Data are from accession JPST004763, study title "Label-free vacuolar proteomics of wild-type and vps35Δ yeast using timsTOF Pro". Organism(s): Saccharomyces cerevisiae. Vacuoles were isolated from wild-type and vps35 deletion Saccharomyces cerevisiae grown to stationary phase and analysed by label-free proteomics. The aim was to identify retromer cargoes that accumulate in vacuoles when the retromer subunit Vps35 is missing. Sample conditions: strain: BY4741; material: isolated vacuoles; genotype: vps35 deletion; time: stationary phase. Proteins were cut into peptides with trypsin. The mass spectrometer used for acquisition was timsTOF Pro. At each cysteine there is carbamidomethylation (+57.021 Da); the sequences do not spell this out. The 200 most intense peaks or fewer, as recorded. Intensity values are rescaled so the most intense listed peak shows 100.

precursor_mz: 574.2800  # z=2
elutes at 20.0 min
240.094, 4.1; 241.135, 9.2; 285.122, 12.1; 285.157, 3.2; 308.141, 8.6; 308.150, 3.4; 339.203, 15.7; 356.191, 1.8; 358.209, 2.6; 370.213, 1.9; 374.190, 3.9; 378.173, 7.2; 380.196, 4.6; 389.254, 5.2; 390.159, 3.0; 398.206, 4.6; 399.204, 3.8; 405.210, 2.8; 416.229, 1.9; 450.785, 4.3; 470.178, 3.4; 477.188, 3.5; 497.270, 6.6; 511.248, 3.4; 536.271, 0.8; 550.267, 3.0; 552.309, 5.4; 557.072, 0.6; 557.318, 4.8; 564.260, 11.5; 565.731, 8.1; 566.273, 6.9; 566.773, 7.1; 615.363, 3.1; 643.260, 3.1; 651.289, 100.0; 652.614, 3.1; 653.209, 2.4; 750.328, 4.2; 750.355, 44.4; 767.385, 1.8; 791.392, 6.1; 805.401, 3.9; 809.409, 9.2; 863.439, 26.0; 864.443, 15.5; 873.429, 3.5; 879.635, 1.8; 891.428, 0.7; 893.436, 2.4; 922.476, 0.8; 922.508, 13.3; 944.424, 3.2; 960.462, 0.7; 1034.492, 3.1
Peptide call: (ac)-AGNLVSWACK
Assignment confidence: 99%
Modifications: acetylation on the N-terminus | Chemical formula: C50H78N14O15S | Precursor error: -3.2 ppm | Intensity explained: 57% | Cleavages seen: 6 of 9 | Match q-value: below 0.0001 | Protein match: Metal resistance protein YCF1 (YCF1, P39109) | Stretches of unproven order: G2-N3, A8-K10
Assigned peaks:
m/z 651.289: y5+
m/z 750.355: y6+
m/z 863.439: y7+
m/z 864.443: y7+ isotope
m/z 285.122: b3+
m/z 564.260: y4+
m/z 378.173: y3+
m/z 497.270: b5+
m/z 380.196: b4-H2O+
m/z 398.206: b4+
m/z 285.157: GNL internal
m/z 1034.492: y9+
m/z 960.462: y8-NH3+